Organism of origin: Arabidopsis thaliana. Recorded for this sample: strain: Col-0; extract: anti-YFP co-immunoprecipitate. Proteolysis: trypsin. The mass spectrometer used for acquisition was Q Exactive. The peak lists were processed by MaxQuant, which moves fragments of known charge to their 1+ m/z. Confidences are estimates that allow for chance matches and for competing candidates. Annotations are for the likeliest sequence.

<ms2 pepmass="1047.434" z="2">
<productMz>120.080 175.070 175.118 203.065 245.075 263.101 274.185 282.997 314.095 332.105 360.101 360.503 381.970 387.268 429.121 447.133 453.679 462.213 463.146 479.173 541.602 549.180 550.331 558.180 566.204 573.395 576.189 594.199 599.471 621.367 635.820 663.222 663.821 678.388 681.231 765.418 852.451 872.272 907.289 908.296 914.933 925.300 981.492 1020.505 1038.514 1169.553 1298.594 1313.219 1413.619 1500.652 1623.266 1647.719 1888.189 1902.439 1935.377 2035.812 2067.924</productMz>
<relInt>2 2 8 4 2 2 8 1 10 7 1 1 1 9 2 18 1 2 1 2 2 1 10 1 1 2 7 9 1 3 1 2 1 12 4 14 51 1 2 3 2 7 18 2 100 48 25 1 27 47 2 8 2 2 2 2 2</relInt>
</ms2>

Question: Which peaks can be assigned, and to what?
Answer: 120.080 imm. F; 175.070 a2; 175.118 y1; 203.065 b2; 245.075 internal ED; 263.101 internal DF; 274.185 y2; 314.095 b3-H2O; 332.105 b3; 387.268 y3; 429.121 b4-H2O; 447.133 b4; 463.146 internal SDEM; 479.173 internal SEDF; 550.331 y4; 566.204 a5; 576.189 b5-H2O; 594.199 b5; 621.367 y5; 663.222 b6-H2O; 678.388 y6; 681.231 b6; 765.418 y7; 852.451 y8; 907.289 b8-H2O; 925.300 b8; 981.492 y9; 1020.505 y10-H2O; 1038.514 y10; 1169.553 y11; 1298.594 y12; 1413.619 y13; 1500.652 y14; 1647.719 y15

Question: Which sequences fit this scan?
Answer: DSEDFSDEMGESSGAYIVR
Reliability: 0.99